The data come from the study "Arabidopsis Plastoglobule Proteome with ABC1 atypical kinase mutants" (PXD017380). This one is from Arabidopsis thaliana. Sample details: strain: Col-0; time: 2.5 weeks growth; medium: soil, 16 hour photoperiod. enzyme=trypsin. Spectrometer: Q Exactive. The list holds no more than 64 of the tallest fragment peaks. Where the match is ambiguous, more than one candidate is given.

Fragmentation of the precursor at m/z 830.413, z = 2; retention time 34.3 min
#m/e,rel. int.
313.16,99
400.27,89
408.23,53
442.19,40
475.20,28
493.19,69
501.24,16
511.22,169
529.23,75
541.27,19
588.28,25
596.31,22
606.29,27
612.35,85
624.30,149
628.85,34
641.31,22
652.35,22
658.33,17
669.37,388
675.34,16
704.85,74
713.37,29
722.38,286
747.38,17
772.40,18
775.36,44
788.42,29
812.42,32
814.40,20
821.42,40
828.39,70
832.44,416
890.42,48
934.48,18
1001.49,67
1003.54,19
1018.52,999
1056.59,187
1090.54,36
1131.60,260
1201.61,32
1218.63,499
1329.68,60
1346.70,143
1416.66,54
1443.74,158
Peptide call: (fo)-STPQSIWYGPDRPK [40%]; S(fo)TPQSIWYGPDRPK [30%]; ST(fo)PQSIWYGPDRPK [15%]
Same sequence; the site is what is uncertain.
Peak labels (top candidate):
m/z 400.27: y3
m/z 612.35: y5
m/z 669.37: y6
m/z 832.44: y7
m/z 1018.52: y8
m/z 1131.60: y9
m/z 1218.63: y10
m/z 1346.70: y11
m/z 1443.74: y12
m/z 722.38: y12(2+)
m/z 442.19: b4
m/z 529.23: b5
m/z 828.39: b7
m/z 1416.66: b12
m/z 652.35: y6-17
m/z 1001.49: y8-17
m/z 501.24: y8-17(2+)
m/z 1201.61: y10-17
m/z 1329.68: y11-17
m/z 713.37: y12-18(2+)
m/z 511.22: b5-18
m/z 624.30: b6-18
m/z 821.42: parent-18(2+)